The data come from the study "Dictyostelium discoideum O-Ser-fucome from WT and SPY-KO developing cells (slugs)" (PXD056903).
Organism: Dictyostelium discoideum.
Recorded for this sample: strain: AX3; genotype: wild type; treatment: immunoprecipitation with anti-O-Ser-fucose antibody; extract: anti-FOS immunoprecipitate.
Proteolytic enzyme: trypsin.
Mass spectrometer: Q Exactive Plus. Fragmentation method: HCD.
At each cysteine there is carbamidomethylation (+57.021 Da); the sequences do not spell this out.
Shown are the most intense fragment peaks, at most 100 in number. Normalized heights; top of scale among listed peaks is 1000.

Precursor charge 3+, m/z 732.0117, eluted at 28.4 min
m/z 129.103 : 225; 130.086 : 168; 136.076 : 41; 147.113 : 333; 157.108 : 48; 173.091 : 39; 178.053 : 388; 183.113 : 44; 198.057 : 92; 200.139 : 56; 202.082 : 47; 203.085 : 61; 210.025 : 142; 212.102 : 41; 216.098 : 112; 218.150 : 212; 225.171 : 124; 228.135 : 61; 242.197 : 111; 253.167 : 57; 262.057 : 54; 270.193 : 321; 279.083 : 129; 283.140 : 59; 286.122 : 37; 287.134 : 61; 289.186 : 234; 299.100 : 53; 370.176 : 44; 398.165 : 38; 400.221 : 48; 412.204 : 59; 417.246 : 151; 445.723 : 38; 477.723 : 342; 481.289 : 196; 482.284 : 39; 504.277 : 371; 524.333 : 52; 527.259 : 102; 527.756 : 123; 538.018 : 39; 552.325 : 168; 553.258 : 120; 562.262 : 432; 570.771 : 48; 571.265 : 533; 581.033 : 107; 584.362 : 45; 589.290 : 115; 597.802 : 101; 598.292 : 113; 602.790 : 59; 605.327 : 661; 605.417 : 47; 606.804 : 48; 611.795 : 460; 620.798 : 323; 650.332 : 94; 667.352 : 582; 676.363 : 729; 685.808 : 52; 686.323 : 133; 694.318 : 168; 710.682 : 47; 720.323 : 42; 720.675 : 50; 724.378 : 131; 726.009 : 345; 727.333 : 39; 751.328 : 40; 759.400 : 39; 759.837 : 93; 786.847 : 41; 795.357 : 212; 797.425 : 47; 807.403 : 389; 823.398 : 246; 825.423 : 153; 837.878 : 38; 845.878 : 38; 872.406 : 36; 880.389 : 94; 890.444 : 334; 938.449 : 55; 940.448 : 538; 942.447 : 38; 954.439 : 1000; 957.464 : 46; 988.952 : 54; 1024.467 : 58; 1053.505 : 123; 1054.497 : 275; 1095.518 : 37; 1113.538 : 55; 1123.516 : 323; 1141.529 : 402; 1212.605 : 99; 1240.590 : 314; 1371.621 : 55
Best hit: RLPNADGTDNSVMM[Oxidation]ATSQAAK
Est. probability: 90%
Next best: RLPNADGTDNSVM[Oxidation]MATSQAAK 5%
Same sequence; the site is what is uncertain.
Formula: C87H148N28O34S2
Precursor error: -1.0 ppm
Bonds covered: 18 of 20
Protein match: Nuclear pore complex protein DDB_G0274915 (DDB_G0274915, Q555D2)
Residues: 362-382
Neutral mass: 2193.013 Da
Stretches of unproven order: R1-L2, P3-N4
Assignments, taking the likeliest candidate: {"y(1)-H2O": 129.103, "y(1)-NH3": 130.086, "y(1)": 147.113, "AT internal": 173.091, "y(2)-H2O": 200.139, "NS internal": 202.082, "PN internal": 212.102, "SQ internal": 216.098, "y(2)": 218.150, "a(2)": 242.197, "b(2)-NH3": 253.167, "b(2)": 270.193, "MM[Oxidation] internal": 279.083, "PNA internal": 283.140, "SQA internal": 287.134, "y(3)": 289.186, "PNAD internal": 398.165, "y(4)-NH3": 400.221, "y(8)(2+)": 412.204, "y(4)": 417.246, "y(9)-CH4SO(2+)": 445.723, "y(9)(2+)": 477.723, "b(4)": 481.289, "y(5)": 504.277, "a(5)": 524.333, "y(10)(2+)": 527.259, "b(10)(2+)": 527.756, "b(5)": 552.325, "b(11)-H2O(2+)": 562.262, "y(11)(2+)": 570.771, "b(11)(2+)": 571.265, "y(6)": 605.327, "b(12)-H2O(2+)": 611.795, "b(12)(2+)": 620.798, "b(6)-NH3": 650.332, "b(6)": 667.352, "y(7)": 676.363, "b(13)(2+)": 686.323, "parent-CH4SO(3+)": 710.682, "b(7)": 724.378, "parent-H2O(3+)": 726.009, "b(14)-NH3(2+)": 751.328, "y(8)-CH4SO": 759.400, "b(14)(2+)": 759.837, "b(15)-NH3(2+)": 786.847, "b(15)(2+)": 795.357, "a(8)": 797.425, "b(8)-H2O": 807.403, "y(8)": 823.398, "b(8)": 825.423, "b(16)(2+)": 845.878, "b(17)-H2O(2+)": 880.389, "y(9)-CH4SO": 890.444, "b(9)": 940.448, "y(9)": 954.439, "b(19)(2+)": 988.952, "b(20)(2+)": 1024.467, "y(10)": 1053.505, "b(10)": 1054.497, "b(11)-H2O": 1123.516, "b(11)": 1141.529, "a(12)": 1212.605, "b(12)": 1240.590, "b(13)": 1371.621}